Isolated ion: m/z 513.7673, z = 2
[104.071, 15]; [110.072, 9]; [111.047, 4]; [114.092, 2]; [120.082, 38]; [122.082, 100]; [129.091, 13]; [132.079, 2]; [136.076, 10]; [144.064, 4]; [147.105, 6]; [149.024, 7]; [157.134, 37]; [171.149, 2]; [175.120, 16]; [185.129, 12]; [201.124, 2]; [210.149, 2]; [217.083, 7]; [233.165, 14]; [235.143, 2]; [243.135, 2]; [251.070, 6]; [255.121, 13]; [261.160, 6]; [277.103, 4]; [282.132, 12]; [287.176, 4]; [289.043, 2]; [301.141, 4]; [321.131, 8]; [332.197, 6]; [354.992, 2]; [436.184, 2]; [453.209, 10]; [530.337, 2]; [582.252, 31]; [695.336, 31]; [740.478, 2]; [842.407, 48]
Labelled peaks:
- y(1) +R, 175.120
- y(3) +YD, 453.209
- y(4) +E, 582.252
- y(5) +L, 695.336
- y(6) +F, 842.407
- b(2) +AL, 185.129
- b(3) +F, 332.197
- y(3)-NH3, 436.184
- a(2), 157.134
- int. LF-CO, 233.165
- int. LE, 243.135
- int. LF, 261.160
- Imm-F, 120.082
- Imm-Y, 136.076
Proposed sequence: ALFLEYDR
Probability correct: 99%
Next best: -
Formula: C48H71N11O14
Calculated monoisotopic mass: 1025.5182 Da
Precursor error: +1.8 ppm
Intensity explained: 53%
Bonds covered: 5 of 7
Taxon: Paramecium tetraurelia
Precursor neutral mass: 1025.520 Da
Residues whose order the peaks leave open: A1-L2, Y6-D7

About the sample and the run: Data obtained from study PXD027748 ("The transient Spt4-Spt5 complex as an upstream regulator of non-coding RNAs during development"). In terms of species, the sample is from Paramecium tetraurelia. For digestion, trypsin was used. Mass spectrometer used: Q Exactive.